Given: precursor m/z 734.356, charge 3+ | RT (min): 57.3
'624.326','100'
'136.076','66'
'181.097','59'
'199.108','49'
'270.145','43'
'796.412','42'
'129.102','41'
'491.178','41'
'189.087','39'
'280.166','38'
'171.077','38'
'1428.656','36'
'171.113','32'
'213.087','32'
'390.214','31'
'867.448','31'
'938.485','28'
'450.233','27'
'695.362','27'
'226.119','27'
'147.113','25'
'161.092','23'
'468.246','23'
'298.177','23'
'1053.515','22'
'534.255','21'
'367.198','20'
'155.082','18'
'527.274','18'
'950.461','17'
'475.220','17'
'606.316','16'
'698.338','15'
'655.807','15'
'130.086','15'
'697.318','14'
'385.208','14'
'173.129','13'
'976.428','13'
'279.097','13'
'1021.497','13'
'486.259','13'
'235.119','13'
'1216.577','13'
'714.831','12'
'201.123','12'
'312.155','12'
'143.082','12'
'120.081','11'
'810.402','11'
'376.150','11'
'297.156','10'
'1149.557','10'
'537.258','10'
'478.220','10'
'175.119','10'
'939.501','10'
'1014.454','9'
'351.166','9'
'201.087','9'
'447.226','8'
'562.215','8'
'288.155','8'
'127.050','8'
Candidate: TSVPTVSTPDYDAATAPHGWK - confident
Mods: none | Calculated monoisotopic mass: 2200.0437 Da | Bonds covered: 15 of 20 | Source protein: Uncharacterized protein (TDE_2708, Q73J68) | Measured neutral mass: 2200.046 Da
Peak labels:
'624.326','100' y5
'136.076','66' Imm-Y
'181.097','59' int PT-H2O
'199.108','49' int PT
'270.145','43' b3-H2O
'796.412','42' y7
'129.102','41' y1-H2O
'491.178','41' int PDYD
'189.087','39' b2
'280.166','38' int VPT-H2O
'171.077','38' b2-H2O
'1428.656','36' y13
'171.113','32' int PT-CO
'213.087','32' int PD
'390.214','31' y3
'867.448','31' y8
'938.485','28' y9
'450.233','27' unknown
'695.362','27' y6
'226.119','27' unknown
'147.113','25' y1
'161.092','23' a2
'468.246','23' b5-H2O
'298.177','23' int VPT
'1053.515','22' y10
'534.255','21' unknown
'367.198','20' b4-H2O
'155.082','18' unknown
'527.274','18' y4
'950.461','17' unknown
'475.220','17' unknown
'606.316','16' unknown
'698.338','15' unknown
'655.807','15' unknown
'130.086','15' y1-NH3
'697.318','14' unknown
'385.208','14' b4
'173.129','13' int TV-CO
'976.428','13' unknown
'279.097','13' int DY
'1021.497','13' unknown
'486.259','13' b5
'235.119','13' int PH
'1216.577','13' y11
'714.831','12' y13^2
'201.123','12' int TV
'312.155','12' unknown
'143.082','12' int AA
'120.081','11' unknown
'810.402','11' unknown
'376.150','11' int PDY
'297.156','10' unknown
'1149.557','10' unknown
'537.258','10' unknown
'478.220','10' int PHGW
'175.119','10' unknown
'939.501','10' unknown
'1014.454','9' unknown
'351.166','9' unknown
'201.087','9' unknown
'447.226','8' unknown
'562.215','8' int PDYDA
'288.155','8' b3
'127.050','8' unknown

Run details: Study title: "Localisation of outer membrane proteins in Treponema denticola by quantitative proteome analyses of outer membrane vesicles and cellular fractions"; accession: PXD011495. Taxon: Treponema denticola ATCC 35405. Protease used: trypsin. Instrument used: Q Exactive. Fragmentation used: HCD.